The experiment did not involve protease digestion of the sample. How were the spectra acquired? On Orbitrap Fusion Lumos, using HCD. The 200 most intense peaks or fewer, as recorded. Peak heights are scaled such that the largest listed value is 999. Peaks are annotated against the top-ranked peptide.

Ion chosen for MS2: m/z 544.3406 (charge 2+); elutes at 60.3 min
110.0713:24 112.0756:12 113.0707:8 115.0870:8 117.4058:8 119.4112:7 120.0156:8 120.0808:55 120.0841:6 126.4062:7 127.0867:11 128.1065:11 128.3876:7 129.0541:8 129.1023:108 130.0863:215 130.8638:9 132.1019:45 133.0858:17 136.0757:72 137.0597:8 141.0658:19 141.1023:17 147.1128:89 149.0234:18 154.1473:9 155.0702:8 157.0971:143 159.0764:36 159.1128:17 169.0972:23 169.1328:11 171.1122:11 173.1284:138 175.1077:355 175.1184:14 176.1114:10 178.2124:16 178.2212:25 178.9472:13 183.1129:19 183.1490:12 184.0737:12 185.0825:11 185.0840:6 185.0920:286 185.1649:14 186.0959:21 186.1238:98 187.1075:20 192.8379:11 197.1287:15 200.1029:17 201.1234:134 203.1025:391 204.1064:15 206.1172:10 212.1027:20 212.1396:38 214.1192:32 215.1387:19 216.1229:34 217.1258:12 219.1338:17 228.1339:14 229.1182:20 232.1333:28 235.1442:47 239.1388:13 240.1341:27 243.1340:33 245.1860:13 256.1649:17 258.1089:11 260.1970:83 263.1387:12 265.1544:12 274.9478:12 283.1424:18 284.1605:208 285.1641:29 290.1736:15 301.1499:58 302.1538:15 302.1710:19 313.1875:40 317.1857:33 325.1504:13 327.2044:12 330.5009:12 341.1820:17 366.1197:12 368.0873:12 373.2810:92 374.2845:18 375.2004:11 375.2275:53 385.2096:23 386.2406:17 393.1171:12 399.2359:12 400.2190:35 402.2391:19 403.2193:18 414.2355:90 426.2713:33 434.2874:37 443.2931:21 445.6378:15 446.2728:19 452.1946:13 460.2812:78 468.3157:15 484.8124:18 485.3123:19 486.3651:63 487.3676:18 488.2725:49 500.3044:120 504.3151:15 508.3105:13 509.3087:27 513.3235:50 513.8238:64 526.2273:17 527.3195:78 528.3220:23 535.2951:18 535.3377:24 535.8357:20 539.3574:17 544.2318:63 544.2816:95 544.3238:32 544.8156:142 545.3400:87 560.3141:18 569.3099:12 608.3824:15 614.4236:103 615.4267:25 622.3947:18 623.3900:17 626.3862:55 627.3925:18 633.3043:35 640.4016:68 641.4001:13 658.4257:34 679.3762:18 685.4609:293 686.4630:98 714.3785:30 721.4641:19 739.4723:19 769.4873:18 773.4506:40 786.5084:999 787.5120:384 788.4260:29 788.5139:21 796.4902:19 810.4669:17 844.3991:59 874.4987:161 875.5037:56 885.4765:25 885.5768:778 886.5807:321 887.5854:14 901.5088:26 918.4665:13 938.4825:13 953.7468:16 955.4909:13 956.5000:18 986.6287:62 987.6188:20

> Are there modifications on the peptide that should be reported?
No, none.

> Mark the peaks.
147.1128 = y(1), 260.1970 = y(2), 373.2810 = y(3), 486.3651 = y(4), 614.4236 = y(5), 685.4609 = y(6), 786.5084 = y(7), 885.5768 = y(8), 443.2931 = y(8)++, 986.6287 = y(9), 203.1025 = b(2), 302.1710 = b(3), 403.2193 = b(4), 129.1023 = y(1)-H2O, 130.0863 = y(1)-NH3, 769.4873 = y(7)-NH3, 434.2874 = y(8)-H2O++, 484.8124 = y(9)-H2O++, 185.0920 = b(2)-H2O, 284.1605 = b(3)-H2O, 385.2096 = b(4)-H2O, 810.4669 = b(8)-H2O, 175.1077 = a(2), 535.3377 = parent-H2O++, 173.1284 = int. TV-CO, 183.1129 = int. TV-H2O, 200.1029 = int. AQ, 201.1234 = int. TV, 283.1424 = int. TAQ-H2O, 301.1499 = int. TAQ, 313.1875 = int. AQI, 400.2190 = int. VTAQ, 414.2355 = int. TAQI, 426.2713 = int. AQIL, 468.3157 = int. QILL, 176.1114 = a(2) isotope, 186.0959 = b(2)-H2O isotope, 204.1064 = b(2) isotope, 285.1641 = b(3)-H2O isotope, 302.1538 = int. TAQ isotope, 374.2845 = y(3) isotope, 485.3123 = y(9)-H2O++ isotope, 487.3676 = y(4) isotope, 535.8357 = parent-H2O++ isotope, 615.4267 = y(5) isotope, 686.4630 = y(6) isotope, 787.5120 = y(7) isotope, 788.5139 = y(7) 2nd isotope, 886.5807 = y(8) isotope, 887.5854 = y(8) 2nd isotope

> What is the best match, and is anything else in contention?
TTVTAQILLK
ID confidence: 0.99

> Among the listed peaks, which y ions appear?
y1, y2, y3, y4, y5, y6, y7, y8 and y9.